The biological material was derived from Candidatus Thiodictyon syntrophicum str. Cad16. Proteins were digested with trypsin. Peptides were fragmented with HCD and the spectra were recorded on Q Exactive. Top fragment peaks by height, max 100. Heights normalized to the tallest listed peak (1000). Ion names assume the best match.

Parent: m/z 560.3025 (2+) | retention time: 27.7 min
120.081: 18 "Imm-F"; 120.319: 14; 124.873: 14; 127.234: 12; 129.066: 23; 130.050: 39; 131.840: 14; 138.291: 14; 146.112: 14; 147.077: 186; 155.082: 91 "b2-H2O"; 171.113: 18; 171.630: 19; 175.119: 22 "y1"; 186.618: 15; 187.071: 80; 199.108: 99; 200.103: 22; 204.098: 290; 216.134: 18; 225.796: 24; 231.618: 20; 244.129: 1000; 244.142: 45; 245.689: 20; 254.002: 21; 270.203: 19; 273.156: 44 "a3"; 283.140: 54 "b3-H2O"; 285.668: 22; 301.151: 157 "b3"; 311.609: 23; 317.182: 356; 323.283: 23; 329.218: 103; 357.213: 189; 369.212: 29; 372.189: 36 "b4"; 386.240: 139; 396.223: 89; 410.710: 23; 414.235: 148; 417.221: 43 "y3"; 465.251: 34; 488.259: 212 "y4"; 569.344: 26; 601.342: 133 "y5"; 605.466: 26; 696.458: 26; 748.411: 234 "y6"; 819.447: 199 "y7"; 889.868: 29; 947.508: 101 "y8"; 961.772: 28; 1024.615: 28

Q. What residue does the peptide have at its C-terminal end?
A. Arginine, R.

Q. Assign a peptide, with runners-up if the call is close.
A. ATQAFLAQNR
Chance of being right: 90%
Runners-up: none

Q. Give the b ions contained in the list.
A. b3 and b4.